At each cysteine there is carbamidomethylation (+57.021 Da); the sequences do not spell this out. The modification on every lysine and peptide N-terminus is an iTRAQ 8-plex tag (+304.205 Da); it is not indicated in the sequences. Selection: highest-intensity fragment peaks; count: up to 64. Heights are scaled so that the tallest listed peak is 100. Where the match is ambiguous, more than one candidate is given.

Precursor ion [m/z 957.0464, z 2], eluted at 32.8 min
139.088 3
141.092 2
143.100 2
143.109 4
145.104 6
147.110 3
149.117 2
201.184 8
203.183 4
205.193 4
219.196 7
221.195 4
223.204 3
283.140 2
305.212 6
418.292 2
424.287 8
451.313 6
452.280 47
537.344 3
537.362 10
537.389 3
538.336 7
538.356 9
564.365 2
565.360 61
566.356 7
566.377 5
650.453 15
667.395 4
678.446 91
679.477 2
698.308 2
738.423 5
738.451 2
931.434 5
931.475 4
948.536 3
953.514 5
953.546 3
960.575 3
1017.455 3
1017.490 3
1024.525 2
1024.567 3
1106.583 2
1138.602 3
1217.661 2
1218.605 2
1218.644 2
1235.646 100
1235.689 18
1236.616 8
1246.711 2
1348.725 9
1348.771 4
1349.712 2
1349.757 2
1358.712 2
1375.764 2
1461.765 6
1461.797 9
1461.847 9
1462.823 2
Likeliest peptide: FLIPNASQAESK
Conf.: 99%
Other contenders: n/a
Error: -5.1 ppm | Matched intensity: 72% | Backbone bonds with an ion: 10 of 11 | Protein match: 14-3-3 domain-containing protein (YWHAZ, A0ABI7YZZ8) | Protein's organism: Felis catus | Neutral mass: 1912.078 Da
Peaks accounted for: y1 = 451.313, y2 = 538.356, y3 = 667.395, y4 = 738.423, y6 = 953.514, y7 = 1024.567, y8 = 1138.602, y9 = 1235.646, y10 = 1348.725, y11 = 1461.797, b1 = 452.280, b2 = 565.360, b3 = 678.446, b6 = 960.575, b9 = 1246.711, b10 = 1375.764, y9-H2O = 1217.661, y9-NH3 = 1218.644, b10-NH3 = 1358.712, a1 = 424.287, a2 = 537.362, a3 = 650.453, p-NH3++ = 948.536, int(PNA) = 283.140, tag ion = 305.212

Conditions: Organism(s): Felis catus. Sample conditions: time: 7 days post-infection. Cleaved with trypsin. The mass spectrometer was TripleTOF 5600.